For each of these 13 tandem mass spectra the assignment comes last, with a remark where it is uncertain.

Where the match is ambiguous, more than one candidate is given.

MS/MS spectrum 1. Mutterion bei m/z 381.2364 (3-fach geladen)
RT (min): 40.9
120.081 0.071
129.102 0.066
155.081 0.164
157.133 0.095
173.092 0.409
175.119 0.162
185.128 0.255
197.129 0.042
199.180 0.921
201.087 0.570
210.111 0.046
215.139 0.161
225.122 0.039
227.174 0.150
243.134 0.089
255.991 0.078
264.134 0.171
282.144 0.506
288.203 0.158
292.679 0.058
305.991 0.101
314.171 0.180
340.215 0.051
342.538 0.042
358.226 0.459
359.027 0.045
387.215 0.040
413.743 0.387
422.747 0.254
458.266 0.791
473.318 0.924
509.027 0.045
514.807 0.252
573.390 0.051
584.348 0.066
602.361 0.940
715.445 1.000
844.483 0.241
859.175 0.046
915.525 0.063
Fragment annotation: 715.445 y6, 602.361 y5, 473.318 y4, 199.180 a2, 458.266 y8(2+), 201.087 internal AE, 358.226 y6(2+), 173.092 internal AE-CO, 413.743 y7-H2O(2+), 185.128 internal LA, 422.747 y7(2+), 514.807 y9(2+), 844.483 y7, 314.171 internal LAE, 175.119 y1, 215.139 internal EL-CO, 288.203 y2, 227.174 b2, 157.133 internal LA-CO, 243.134 internal EL, 584.348 y5-H2O, 915.525 y8, 292.679 y5-H2O(2+), 225.122 internal EL-H2O
Interpretation: LLAELEGKLR (confidence 0.99)
Share of listed intensity explained: 85%; Organism: Homo sapiens; Precursor neutral mass: 1140.687 Da

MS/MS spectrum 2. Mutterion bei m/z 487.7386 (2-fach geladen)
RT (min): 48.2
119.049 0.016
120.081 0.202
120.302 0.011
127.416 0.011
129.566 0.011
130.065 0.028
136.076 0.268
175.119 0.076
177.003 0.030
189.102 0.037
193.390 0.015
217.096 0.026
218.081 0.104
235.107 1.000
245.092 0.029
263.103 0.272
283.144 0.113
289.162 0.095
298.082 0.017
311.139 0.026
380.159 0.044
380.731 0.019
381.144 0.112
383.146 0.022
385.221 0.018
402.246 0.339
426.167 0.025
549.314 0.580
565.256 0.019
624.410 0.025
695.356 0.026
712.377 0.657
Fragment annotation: 235.107 a2, 712.377 y5, 549.314 y4, 402.246 y3, 263.103 b2, 136.076 Y immonium, 120.081 F immonium, 283.144 internal FY-CO, 289.162 y2, 175.119 y1, 245.092 b2-H2O, 695.356 y5-NH3, 311.139 internal FY, 426.167 b3, 385.221 y3-NH3
Interpretation: N(deam)FYFINR (confidence 0.99)
Share of listed intensity explained: 87%; Organism: Homo sapiens; Precursor neutral mass: 973.463 Da

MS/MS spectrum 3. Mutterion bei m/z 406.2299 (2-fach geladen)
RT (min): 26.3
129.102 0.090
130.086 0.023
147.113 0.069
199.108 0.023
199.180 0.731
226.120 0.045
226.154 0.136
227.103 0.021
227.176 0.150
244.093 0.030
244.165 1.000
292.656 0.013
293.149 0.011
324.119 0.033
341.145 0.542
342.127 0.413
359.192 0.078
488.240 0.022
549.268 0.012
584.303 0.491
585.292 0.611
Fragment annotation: 244.165 y2, 199.180 a2, 585.292 y5, 342.127 internal PQ(deam)D, 227.176 b2, 226.154 y2-H2O, 129.102 y1-H2O, 359.192 y3, 147.113 y1, 130.086 y1-NH3, 199.108 internal PQ(deam)-CO, 488.240 y4, 227.103 internal PQ(deam), 293.149 y5(2+)
Interpretation: LLPQ(deam)DPK (confidence 0.99)
Share of listed intensity explained: 74%; Organism: Homo sapiens; Precursor neutral mass: 810.445 Da

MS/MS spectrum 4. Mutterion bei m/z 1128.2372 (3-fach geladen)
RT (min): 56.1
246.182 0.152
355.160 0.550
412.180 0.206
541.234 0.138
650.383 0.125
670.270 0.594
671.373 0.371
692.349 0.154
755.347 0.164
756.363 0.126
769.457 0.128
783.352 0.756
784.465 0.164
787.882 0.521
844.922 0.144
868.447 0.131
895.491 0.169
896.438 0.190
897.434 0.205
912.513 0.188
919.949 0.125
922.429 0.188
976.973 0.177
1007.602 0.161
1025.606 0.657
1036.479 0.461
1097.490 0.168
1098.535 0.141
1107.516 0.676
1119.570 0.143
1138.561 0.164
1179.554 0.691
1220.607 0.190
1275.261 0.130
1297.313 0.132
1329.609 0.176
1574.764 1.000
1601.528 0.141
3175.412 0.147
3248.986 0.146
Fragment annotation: 1574.764 y14, 1107.516 y10, 1025.606 b9, 670.270 internal PQGEEE, 355.160 internal PEQ, 787.882 y14(2+), 1036.479 y9, 671.373 b6, 1220.607 y11, 912.513 b8, 922.429 y8, 895.491 b8-NH3, 784.465 b7, 1007.602 b9-H2O, 692.349 y6, 246.182 y2
Interpretation: STLQQLLQLPQGEEEIPEQIANTETTEDVK with an M+1 precursor (confidence 0.80); alternatively STLQQLLQLPQ(deam)GEEEIPEQIANTETTEDVK (confidence 0.10)
Organism: Homo sapiens; Precursor neutral mass: 3381.690 Da (M+1 peak)

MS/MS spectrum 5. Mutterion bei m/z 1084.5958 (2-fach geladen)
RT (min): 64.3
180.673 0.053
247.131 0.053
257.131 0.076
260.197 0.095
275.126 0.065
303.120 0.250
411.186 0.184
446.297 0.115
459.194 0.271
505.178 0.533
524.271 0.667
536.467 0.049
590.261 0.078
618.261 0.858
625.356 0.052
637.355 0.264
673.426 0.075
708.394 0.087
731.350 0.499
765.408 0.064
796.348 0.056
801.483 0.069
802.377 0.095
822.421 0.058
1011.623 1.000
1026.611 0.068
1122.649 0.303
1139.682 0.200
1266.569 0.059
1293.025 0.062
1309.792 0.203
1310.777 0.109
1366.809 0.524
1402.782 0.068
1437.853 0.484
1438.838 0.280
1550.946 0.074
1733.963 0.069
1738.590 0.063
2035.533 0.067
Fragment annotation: 1011.623 y9, 1366.809 y13, 1437.853 y14, 1122.649 y10-NH3, 1309.792 y12, 1139.682 y10, 446.297 y4, 260.197 y2, 673.426 y6, 1550.946 y15, 801.483 y7
Interpretation: (ac)-M(ox)ISDLIAGGIQPLQNLSVLK (confidence 0.90)
Share of listed intensity explained: 38%; Organism: Homo sapiens; Precursor neutral mass: 2167.177 Da

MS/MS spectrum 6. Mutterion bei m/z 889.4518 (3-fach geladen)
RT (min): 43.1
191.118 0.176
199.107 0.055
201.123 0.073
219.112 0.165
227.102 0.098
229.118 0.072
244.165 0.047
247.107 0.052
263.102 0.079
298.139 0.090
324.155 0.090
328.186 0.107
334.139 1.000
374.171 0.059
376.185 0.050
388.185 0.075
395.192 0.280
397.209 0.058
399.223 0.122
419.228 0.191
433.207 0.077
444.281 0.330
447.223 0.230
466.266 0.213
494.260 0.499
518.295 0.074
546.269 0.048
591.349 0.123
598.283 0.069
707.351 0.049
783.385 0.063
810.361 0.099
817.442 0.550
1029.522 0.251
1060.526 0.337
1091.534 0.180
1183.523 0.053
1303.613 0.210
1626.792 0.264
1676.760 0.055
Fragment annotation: 334.139 b3, 817.442 y7, 494.260 internal PPEAV, 1060.526 y19(2+), 444.281 y4, 395.192 internal PPEA, 1626.792 y14, 1029.522 y9, 447.223 b4, 419.228 a4, 191.118 a2, 219.112 b2, 591.349 y5, 328.186 internal DLV, 227.102 internal PE, 324.155 internal PPE, 298.139 internal PEA, 263.102 internal FD, 201.123 internal TV, 229.118 internal DL, 598.283 internal PEQKD, 374.171 internal PEF, 397.209 internal PEAV, 199.107 internal PT, 376.185 internal FDL
Interpretation: AFDLVPPEAVPEQKDPDPEFPTVK with an M+1 precursor (confidence 0.90)
Share of listed intensity explained: 79%; Organism: Homo sapiens; Precursor neutral mass: 2665.334 Da (M+1 peak)

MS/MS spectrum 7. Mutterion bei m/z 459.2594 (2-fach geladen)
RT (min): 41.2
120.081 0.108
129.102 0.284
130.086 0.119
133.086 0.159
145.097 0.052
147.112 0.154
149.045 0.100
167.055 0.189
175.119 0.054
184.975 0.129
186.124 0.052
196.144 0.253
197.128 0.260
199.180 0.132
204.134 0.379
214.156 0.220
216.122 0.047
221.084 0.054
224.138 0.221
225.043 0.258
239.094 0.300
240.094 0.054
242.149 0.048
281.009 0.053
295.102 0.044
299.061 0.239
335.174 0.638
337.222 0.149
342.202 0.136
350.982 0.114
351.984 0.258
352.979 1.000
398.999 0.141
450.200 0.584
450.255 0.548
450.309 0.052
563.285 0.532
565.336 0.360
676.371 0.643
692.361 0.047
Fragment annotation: 676.371 y6, 335.174 y3, 450.200 y4, 450.255 p-H2O(2+), 563.285 y5, 204.134 y2, 565.336 b5-H2O, 129.102 y1-H2O, 224.138 b2-H2O, 214.156 a2, 147.112 y1, 337.222 b3-H2O, 342.202 internal LID, 130.086 y1-NH3, 450.309 b4-H2O, 186.124 y2-H2O, 242.149 b2
Interpretation: QLLIDMGK (confidence 0.99)
Share of listed intensity explained: 56%; Organism: Homo sapiens; Precursor neutral mass: 916.504 Da

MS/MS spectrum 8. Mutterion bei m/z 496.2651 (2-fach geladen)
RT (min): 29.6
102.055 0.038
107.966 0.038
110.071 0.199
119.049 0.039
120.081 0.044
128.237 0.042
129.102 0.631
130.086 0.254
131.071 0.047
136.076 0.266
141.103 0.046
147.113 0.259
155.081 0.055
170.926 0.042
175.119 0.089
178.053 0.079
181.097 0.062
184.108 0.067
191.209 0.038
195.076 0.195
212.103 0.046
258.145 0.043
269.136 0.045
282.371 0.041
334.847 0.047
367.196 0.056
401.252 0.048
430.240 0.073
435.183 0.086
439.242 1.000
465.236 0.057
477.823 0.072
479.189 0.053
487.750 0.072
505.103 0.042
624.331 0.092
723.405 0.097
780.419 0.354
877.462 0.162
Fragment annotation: 439.242 y8(2+), 129.102 y1-H2O, 780.419 y7, 136.076 Y immonium, 147.113 y1, 130.086 y1-NH3, 195.076 b2-NH3, 877.462 y8, 723.405 y6, 624.331 y5, 430.240 y8-H2O(2+), 487.750 p-NH3(2+), 184.108 a2, 367.196 y3, 155.081 internal PG, 212.103 b2, 258.145 internal KE, 102.055 E immonium
Interpretation: NPGVKEGYK (confidence 0.99)
Share of listed intensity explained: 75%; Organism: Homo sapiens; Precursor neutral mass: 990.516 Da

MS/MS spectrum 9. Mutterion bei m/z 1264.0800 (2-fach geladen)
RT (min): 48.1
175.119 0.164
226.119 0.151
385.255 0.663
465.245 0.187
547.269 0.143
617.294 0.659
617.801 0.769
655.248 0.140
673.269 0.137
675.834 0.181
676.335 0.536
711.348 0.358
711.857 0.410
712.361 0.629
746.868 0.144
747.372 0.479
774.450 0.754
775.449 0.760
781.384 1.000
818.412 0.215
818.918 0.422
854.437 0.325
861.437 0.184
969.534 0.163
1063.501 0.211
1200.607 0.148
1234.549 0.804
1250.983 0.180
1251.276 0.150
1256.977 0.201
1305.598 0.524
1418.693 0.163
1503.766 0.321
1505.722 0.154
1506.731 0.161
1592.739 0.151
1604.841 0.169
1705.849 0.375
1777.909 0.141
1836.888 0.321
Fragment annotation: 1234.549 y12, 385.255 y3, 1305.598 y13, 1836.888 y18, 1063.501 y10, 861.437 y8, 175.119 y1, 1418.693 y14, 1506.731 y15 13C, 1505.722 y15, 1592.739 y16, 673.269 b6-NH3
Interpretation: EQFGNNPFSSLAGNSDSSSSQPLR with an M+1 precursor (confidence 0.85); alternatively none of these (confidence 0.15)
Share of listed intensity explained: 26%; Organism: Homo sapiens; Precursor neutral mass: 2526.145 Da (M+1 peak)

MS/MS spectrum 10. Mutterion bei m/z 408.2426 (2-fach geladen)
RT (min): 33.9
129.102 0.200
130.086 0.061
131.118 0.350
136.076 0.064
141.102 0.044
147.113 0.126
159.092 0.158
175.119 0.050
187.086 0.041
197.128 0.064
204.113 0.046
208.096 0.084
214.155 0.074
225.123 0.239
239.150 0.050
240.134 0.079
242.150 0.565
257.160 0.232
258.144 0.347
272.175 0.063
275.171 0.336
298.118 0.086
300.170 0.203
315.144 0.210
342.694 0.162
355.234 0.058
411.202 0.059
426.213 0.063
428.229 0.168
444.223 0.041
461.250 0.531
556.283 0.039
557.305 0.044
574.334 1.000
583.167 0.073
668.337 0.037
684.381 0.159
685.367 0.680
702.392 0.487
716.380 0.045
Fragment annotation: 574.334 y4, 685.367 y5-NH3, 242.150 b2, 461.250 y3, 702.392 y5, 258.144 y2-NH3, 275.171 y2, 225.123 b2-NH3, 257.160 y2-H2O, 315.144 internal WQ, 300.170 internal IW, 129.102 y1-H2O, 428.229 internal QIW, 159.092 W immonium, 147.113 y1, 214.155 a2, 272.175 internal IW-CO, 130.086 y1-NH3, 355.234 b3, 557.305 y4-NH3, 444.223 y3-NH3, 556.283 internal QIWQ
Interpretation: IQIWQK (confidence 0.99)
Share of listed intensity explained: 79%; Organism: Homo sapiens; Precursor neutral mass: 814.471 Da

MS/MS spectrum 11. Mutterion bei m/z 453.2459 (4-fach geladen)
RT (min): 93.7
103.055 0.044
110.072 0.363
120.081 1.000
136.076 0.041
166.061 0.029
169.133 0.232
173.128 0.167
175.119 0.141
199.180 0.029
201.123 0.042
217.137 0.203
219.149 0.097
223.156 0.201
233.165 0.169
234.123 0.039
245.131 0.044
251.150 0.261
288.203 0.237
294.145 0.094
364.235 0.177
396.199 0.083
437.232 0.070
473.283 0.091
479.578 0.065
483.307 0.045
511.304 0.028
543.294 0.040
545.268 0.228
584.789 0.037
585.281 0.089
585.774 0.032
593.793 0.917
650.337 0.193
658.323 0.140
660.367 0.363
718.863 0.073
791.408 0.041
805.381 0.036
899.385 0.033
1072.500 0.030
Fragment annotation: 120.081 F immonium, 593.793 y10(2+), 110.072 H immonium, 251.150 internal LH, 288.203 y2, 545.268 y9(2+), 223.156 internal LH-CO, 650.337 y11(2+), 364.235 internal ILH, 233.165 a2, 175.119 y1, 473.283 y4, 585.281 y10-NH3(2+), 396.199 y10(3+), 718.863 y12(2+), 437.232 y7(2+), 479.578 y12(3+), 483.307 a4, 584.789 y10-H2O(2+), 1072.500 y9-NH3, 511.304 b4
Interpretation: FILHIPSEERDNAIR (confidence 0.99)
Share of listed intensity explained: 72%; Organism: Homo sapiens; Precursor neutral mass: 1808.954 Da

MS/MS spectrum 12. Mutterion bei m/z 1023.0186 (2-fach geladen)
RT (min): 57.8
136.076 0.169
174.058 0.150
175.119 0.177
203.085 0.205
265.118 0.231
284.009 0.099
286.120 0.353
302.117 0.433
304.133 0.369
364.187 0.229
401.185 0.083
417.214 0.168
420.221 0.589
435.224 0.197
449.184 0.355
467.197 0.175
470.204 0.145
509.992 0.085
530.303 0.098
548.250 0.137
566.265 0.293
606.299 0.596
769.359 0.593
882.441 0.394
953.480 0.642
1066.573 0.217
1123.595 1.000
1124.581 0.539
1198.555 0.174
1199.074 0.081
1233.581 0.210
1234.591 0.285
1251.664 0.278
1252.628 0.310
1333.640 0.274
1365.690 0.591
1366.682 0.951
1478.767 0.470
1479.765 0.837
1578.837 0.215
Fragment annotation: 1123.595 y10, 1366.682 y12, 1479.765 y13, 953.480 y8, 606.299 y5, 769.359 y6, 420.221 y4, 882.441 y7, 304.133 b3, 449.184 b4-H2O, 286.120 b3-H2O, 1252.628 y11, 566.265 b5, 265.118 internal TY, 364.187 internal TYV, 1066.573 y9, 1578.837 y14, 203.085 b2, 175.119 y1, 467.197 b4, 136.076 Y immonium, 548.250 b5-H2O
Interpretation: AMTYVINQ(deam)GLALYWGTSR (confidence 0.35); alternatively AMTYVIN(deam)QGLALYWGTSR (confidence 0.35); alternatively AMTYVINQGLALYWGTSR with an M+1 precursor (confidence 0.15)
Organism: Homo sapiens; Precursor neutral mass: 2044.023 Da

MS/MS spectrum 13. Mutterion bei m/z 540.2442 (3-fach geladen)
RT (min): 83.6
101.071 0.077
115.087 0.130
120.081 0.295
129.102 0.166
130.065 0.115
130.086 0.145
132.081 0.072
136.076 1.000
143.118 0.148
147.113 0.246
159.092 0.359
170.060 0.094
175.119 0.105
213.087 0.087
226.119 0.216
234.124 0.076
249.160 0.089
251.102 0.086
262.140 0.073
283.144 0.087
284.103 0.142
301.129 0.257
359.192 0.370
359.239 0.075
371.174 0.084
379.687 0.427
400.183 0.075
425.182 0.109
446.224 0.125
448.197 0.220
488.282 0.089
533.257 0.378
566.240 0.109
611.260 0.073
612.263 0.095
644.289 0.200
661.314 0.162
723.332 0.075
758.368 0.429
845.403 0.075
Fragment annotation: 136.076 Y immonium, 758.368 y7, 379.687 y7(2+), 533.257 y5, 359.192 y3, 159.092 W immonium, 120.081 F immonium, 301.129 b2, 147.113 y1, 448.197 b3, 226.119 internal PQ, 644.289 y6-NH3, 129.102 y1-H2O, 661.314 y6, 130.086 y1-NH3, 284.103 b2-NH3, 446.224 y4, 425.182 internal NFY, 612.263 internal PQSSPD, 213.087 internal PD, 251.102 internal YS, 371.174 y7-NH3(2+), 101.071 Q immonium, 400.183 internal SPQS, 845.403 y8, 262.140 y2, 611.260 b4
Interpretation: WNFYYSPQSSPDK (confidence 0.99)
Share of listed intensity explained: 83%; Organism: Homo sapiens; Precursor neutral mass: 1617.711 Da

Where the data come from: Species of origin: Homo sapiens. The enzyme used for digestion was trypsin. MS2 fragmentation method: HCD.